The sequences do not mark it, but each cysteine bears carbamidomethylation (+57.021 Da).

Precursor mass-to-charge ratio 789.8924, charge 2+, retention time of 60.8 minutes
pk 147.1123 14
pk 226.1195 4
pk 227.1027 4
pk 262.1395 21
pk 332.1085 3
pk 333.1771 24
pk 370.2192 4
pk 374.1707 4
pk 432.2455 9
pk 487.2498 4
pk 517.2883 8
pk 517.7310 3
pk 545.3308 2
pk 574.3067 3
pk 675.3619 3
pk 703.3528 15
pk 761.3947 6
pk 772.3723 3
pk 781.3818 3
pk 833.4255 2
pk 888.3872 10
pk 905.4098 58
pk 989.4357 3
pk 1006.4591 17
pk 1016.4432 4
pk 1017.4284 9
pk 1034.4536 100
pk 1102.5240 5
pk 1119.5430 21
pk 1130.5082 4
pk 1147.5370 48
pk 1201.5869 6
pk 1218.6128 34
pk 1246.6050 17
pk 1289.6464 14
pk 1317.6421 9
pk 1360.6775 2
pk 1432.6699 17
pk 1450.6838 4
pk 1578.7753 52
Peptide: RNVFGESDELVADK
How sure: high
Close rivals: none close
Modified residues: none
Formula: C67H107N19O25
Monoisotopic mass: 1577.7686 Da
Precursor mass error: +1.1 ppm
From protein: Triosephosphate isomerase (g.35302, A0A1B6FCS1)
Location: 98-111
Order not fixed by the main ion series: R1-V3, S7-D8
Fragment matches: y1 +K = 147.1123, y2 +D = 262.1395, y3 +A = 333.1771, y4 +V = 432.2455, y5 +L = 545.3308, b3 +RNV = 370.2192, b4 +F = 517.2883, b5 +G = 574.3067, b6 +E = 703.3528, b8 +SD = 905.4098, b9 +E = 1034.4536, b9^2 = 517.7310, b10 +L = 1147.5370, b11 +V = 1246.6050, b12 +A = 1317.6421, b13 +D = 1432.6699, b7-H2O = 772.3723, b8-NH3 = 888.3872, b9-H2O = 1016.4432, b9-NH3 = 1017.4284, b10-NH3 = 1130.5082, a6 = 675.3619, a9 = 1006.4591, a10 = 1119.5430, a11 = 1218.6128, a12 = 1289.6464, p-NH3^2 = 781.3818, p = 1578.7753, int(ESD) = 332.1085

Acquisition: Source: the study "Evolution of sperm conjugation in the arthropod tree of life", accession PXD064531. Experimental condition: organism: Cuerna striata; material: spermatostyles (pooled from several males); extract: SDS-PAGE gel slice, in-gel tryptic digest; fraction: gel slice 4. Peptides were generated by digestion with trypsin. Instrument for these spectra: Orbitrap Fusion Lumos.